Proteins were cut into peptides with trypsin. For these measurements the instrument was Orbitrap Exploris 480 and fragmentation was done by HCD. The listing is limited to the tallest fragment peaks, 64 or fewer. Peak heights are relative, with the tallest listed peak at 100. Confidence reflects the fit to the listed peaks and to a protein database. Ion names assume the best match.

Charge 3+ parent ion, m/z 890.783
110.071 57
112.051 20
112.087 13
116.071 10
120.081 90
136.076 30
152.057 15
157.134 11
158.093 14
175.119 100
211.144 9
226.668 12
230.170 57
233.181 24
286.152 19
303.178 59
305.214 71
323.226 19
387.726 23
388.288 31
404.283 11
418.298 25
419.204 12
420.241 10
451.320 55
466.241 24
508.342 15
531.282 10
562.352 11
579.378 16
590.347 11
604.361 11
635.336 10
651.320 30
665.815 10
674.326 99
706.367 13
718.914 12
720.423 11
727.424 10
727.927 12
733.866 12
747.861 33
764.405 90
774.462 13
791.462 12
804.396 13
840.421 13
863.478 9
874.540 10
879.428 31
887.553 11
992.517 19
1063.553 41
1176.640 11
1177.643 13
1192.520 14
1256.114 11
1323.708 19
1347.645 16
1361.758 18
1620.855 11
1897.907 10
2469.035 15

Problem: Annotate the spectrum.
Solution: 175.119: y1 +R | 651.320: y6 | 764.405: y7 +L | 879.428: y8 +D | 992.517: y9 +L | 1063.553: y10 +A | 1176.640: y11 +L | 1323.708: y12 +F | 387.726: b4^2+ | 531.282: b7^2+ +GTE | 1347.645: b10 +NGD | 674.326: b10^2+ | 747.861: b11^2+ +F | 804.396: b12^2+ +L | 158.093: y1-NH3 | 419.204: y3-NH3 | 665.815: b10-NH3^2+ | 112.087: imm(R-NH3) | 120.081: imm(F) | 305.214: tag ion | 1177.643: y11 13C

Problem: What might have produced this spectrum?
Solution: [+304.2071]-RTPDGTENGDFLALDLGGTNFR
Confidence: 99%

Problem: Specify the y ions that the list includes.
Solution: y1, y6, y7, y8, y9, y10, y11 and y12.

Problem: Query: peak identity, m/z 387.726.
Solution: The ion at m/z 387.726 is b4^2+, corresponding to the first 4 residues (RTPD), charge 2+.

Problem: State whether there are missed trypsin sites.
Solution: 1 missed, following R1.